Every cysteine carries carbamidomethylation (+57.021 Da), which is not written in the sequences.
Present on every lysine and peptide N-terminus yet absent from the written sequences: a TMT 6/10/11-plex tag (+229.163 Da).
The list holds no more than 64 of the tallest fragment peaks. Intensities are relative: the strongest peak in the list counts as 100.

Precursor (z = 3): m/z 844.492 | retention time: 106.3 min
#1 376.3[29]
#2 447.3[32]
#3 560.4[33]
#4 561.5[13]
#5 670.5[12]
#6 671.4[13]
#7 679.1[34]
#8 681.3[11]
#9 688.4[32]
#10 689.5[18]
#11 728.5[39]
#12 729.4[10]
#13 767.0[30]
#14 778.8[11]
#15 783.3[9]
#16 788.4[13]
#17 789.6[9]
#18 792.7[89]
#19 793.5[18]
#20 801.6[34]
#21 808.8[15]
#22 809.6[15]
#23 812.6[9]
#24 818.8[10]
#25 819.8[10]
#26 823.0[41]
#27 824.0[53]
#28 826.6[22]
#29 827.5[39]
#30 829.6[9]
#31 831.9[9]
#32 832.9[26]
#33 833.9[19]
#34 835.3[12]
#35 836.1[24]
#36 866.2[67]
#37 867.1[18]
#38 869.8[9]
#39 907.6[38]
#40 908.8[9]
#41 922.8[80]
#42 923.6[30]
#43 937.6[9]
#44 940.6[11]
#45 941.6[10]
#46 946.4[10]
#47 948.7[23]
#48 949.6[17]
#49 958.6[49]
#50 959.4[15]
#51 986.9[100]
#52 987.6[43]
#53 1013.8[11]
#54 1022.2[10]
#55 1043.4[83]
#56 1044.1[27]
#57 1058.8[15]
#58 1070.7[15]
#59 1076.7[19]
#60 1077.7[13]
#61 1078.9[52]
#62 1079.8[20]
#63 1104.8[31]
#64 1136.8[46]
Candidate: RVEILSEGNEVQFIQLAK 0.99
Mods: only the fixed ones
Monoisotopic mass: 2530.4525 Da
Explained intensity: 49%
Backbone bonds with an ion: 8 of 17
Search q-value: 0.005
From protein: Rac GTPase-activating protein 1 (RACGAP1, Q9H0H5)
Species: Homo sapiens
Measured neutral mass: 2530.454 Da
Order not fixed by the main ion series: R1-E10
Peak labels: 376.3 y1, 447.3 y2, 560.4 y3, 688.4 y4, 801.6 y5, 948.7 y6, 1076.7 y7, 679.1 b10(2+), 728.5 b11(2+), 792.7 b12(2+), 866.2 b13(2+), 922.8 b14(2+), 986.9 b15(2+), 1043.4 b16(2+), 1078.9 b17(2+), 671.4 y4-17, 812.6 a5, 561.5 y3 13C, 689.5 y4 13C, 949.6 y6 13C, 1077.7 y7 13C

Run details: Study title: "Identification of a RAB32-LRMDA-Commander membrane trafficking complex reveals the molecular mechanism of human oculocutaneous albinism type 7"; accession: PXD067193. Sample: Homo sapiens. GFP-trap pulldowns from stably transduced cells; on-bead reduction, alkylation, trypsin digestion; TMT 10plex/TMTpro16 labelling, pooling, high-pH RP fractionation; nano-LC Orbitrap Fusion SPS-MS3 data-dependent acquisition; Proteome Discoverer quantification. The sample: material: GFP-trap pulldown from cultured cells; treatment: GFP-trap pull-down; method: TMT 10plex, high-pH fractionated, SPS-MS3, Proteome Discoverer result file. Proteins were digested with trypsin. Fragmented by CID. Low-resolution MS/MS; allow 0.5 m/z on fragment masses.